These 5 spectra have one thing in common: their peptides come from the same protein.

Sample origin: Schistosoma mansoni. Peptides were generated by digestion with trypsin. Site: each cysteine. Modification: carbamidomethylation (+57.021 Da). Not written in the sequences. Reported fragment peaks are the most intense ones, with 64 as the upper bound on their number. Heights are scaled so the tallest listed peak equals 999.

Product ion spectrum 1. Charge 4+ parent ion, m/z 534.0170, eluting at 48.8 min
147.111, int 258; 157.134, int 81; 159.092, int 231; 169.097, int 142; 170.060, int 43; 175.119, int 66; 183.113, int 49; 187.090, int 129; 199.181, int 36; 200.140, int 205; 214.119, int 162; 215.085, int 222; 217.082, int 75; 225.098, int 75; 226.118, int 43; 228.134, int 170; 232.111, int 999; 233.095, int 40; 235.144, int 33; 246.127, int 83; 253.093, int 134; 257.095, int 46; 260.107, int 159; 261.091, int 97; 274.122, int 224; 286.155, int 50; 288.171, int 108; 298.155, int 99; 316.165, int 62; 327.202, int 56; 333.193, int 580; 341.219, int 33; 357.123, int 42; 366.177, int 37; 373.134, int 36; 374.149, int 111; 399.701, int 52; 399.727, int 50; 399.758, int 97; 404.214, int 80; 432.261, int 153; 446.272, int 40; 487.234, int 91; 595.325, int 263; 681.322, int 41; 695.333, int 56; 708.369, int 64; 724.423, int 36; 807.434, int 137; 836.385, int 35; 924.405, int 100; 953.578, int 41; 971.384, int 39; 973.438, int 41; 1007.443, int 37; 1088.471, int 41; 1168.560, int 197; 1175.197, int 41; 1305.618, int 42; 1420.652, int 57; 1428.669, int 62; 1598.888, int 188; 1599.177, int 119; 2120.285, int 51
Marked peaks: 147.111 -> y1 +K; 333.193 -> y2 +W; 432.261 -> y3 +V; 595.325 -> y4 +Y; 1168.560 -> y9; 1305.618 -> y10 +H; 1420.652 -> y11 +D; 274.122 -> b2 +IC; 487.234 -> b4 +VN; 316.165 -> y2-NH3; 246.127 -> a2; 327.202 -> int VNL; 341.219 -> int NLI; 366.177 -> int IDH; 374.149 -> int CVN; 159.092 -> Imm-W
Peptide candidates:
  ICVNLIDHSDENKYVWK, probability 99%

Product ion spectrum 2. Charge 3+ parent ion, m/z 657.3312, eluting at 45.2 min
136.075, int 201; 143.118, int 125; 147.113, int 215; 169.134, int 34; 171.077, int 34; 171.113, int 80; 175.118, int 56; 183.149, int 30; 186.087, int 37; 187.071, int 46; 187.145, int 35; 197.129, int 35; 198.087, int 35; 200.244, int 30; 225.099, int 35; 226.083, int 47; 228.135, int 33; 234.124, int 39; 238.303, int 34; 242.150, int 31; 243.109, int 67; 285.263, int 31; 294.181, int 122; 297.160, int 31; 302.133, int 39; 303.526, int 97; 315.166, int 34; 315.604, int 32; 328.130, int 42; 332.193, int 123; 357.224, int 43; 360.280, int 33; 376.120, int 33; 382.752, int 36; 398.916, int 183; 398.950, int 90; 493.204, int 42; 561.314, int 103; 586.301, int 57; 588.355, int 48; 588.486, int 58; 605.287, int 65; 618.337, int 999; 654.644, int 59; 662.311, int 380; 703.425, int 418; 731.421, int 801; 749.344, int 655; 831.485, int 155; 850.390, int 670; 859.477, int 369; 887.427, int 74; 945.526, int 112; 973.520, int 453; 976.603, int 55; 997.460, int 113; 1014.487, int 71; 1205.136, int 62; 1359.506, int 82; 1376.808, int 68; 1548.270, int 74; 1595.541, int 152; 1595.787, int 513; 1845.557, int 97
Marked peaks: 147.113 -> y1 +K; 332.193 -> y3 +NA; 605.287 -> y6 +SGE; 662.311 -> y7 +G; 749.344 -> y8 +S; 850.390 -> y9 +T; 997.460 -> y10 +F; 357.224 -> b3 +RVT; 561.314 -> b5 +GF; 618.337 -> b6 +G; 731.421 -> b7 +L; 859.477 -> b8 +Q; 973.520 -> b9 +N; 315.166 -> y3-NH3; 703.425 -> a7; 831.485 -> a8; 945.526 -> a9; 143.118 -> int GL-CO; 171.113 -> int GL; 186.087 -> int NA; 187.071 -> int GE; 242.150 -> int LQ; 243.109 -> int QN
Peptide candidates:
  RVTGFGLQNFTSGSGENAK, probability 99%

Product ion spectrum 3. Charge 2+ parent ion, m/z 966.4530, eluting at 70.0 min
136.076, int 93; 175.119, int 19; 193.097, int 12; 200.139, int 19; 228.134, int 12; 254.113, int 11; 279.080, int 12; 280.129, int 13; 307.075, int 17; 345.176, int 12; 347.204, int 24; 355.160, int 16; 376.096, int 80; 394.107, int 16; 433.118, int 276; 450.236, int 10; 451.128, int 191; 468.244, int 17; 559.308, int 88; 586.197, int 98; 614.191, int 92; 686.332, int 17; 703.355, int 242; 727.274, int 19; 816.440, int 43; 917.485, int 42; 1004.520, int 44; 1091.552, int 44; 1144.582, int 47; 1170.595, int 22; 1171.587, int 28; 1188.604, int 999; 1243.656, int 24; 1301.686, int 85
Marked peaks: 175.119 -> y1 +R; 347.204 -> y3 +AT; 703.355 -> y6 +PCV; 816.440 -> y7 +L; 917.485 -> y8 +T; 1004.520 -> y9 +S; 1091.552 -> y10 +S; 1188.604 -> y11 +P; 1301.686 -> y12 +L; 686.332 -> y6-NH3; 1170.595 -> y11-H2O; 1171.587 -> y11-NH3; 136.076 -> Imm-Y
Peptide candidates:
  CYSGYLPSSTLPCVATR, probability 99%

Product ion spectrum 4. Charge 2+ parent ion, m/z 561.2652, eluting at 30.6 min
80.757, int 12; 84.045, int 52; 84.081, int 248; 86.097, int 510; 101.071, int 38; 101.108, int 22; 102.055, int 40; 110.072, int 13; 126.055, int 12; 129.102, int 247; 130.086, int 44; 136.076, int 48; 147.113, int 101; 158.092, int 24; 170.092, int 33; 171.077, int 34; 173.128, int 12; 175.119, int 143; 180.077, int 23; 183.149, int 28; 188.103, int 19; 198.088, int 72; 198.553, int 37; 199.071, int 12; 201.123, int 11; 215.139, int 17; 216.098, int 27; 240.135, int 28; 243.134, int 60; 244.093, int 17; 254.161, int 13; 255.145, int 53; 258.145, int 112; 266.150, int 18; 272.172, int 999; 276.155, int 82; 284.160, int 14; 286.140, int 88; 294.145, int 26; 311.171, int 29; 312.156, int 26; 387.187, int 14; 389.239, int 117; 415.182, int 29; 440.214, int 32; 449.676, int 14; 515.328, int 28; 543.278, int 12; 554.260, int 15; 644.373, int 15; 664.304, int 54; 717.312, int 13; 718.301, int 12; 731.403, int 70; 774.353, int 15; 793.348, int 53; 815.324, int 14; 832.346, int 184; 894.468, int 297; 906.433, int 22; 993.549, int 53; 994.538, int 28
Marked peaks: 175.119 -> y1 +R; 272.172 -> y2 +P; 664.304 -> y5 +NYD; 793.348 -> y6 +E; 906.433 -> y7 +I; 216.098 -> b2 +QS; 158.092 -> y1-NH3; 254.161 -> y2-H2O; 255.145 -> y2-NH3; 198.088 -> b2-H2O; 199.071 -> b2-NH3; 311.171 -> b3-H2O; 312.156 -> b3-NH3; 440.214 -> b4-H2O; 554.260 -> b5-H2O; 718.301 -> b6-NH3; 832.346 -> b7-H2O; 101.071 -> a1; 188.103 -> a2; 173.128 -> int SI-CO; 201.123 -> int SI; 215.139 -> int IE-CO; 243.134 -> int IE; 244.093 -> int EN; 84.045 -> Imm-E-H2O; 86.097 -> Imm-L/I; 102.055 -> Imm-E; 136.076 -> Imm-Y
Peptide candidates:
  QSIENYDPR, probability 99%

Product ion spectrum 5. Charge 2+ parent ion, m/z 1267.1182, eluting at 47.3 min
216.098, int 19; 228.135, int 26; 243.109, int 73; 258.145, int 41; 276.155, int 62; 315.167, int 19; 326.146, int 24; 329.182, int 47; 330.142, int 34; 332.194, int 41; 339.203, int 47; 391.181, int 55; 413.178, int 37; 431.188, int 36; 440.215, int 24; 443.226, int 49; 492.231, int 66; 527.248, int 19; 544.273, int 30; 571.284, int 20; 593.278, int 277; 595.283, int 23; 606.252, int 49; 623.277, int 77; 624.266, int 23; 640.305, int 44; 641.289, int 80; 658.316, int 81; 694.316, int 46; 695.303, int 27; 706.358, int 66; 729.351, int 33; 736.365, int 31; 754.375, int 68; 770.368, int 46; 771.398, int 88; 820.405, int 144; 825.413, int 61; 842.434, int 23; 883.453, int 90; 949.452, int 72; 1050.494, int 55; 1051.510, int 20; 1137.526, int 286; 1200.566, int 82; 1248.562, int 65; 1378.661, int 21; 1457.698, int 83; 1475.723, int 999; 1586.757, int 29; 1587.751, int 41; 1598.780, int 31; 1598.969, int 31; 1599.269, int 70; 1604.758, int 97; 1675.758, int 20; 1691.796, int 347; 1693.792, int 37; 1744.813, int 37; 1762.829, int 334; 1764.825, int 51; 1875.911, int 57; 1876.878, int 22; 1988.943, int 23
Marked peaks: 276.155 -> y2 +EK; 391.181 -> y3 +D; 492.231 -> y4 +T; 593.278 -> y5 +T; 706.358 -> y6 +I; 820.405 -> y7 +N; 949.452 -> y8 +E; 1050.494 -> y9 +T; 1137.526 -> y10 +S; 1378.661 -> y12 +LQ; 1475.723 -> y13 +P; 1604.758 -> y14 +E; 1691.796 -> y15 +S; 1762.829 -> y16 +A; 1875.911 -> y17 +L; 315.167 -> b3 +ISN; 443.226 -> b4 +Q; 544.273 -> b5 +T; 658.316 -> b6 +N; 771.398 -> b7 +L; 842.434 -> b8 +A; 258.145 -> y2-H2O; 1248.562 -> y11-NH3; 1457.698 -> y13-H2O; 729.351 -> y13-H2O^2+; 1586.757 -> y14-H2O; 1587.751 -> y14-NH3; 1744.813 -> y16-H2O; 527.248 -> b5-NH3; 640.305 -> b6-H2O; 641.289 -> b6-NH3; 754.375 -> b7-NH3; 825.413 -> b8-NH3; 216.098 -> int TN; 228.135 -> int NL; 243.109 -> int NQ; 329.182 -> int TNL; 330.142 -> int SNQ; 339.203 -> int PLQ; 431.188 -> int SNQT
Peptide candidates:
  ISNQTNLASEPLQSTENITTDEK, probability 99%

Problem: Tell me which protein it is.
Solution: LLGL domain-containing protein (A0A5K4FD99).

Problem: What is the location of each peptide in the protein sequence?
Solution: QSIENYDPR (663-671), ICVNLIDHSDENKYVWK (735-751), RVTGFGLQNFTSGSGENAK (1175-1193), CYSGYLPSSTLPCVATR (1223-1239), ISNQTNLASEPLQSTENITTDEK (1304-1326).

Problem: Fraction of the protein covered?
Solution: They cover 85 of 1431 residues (6%).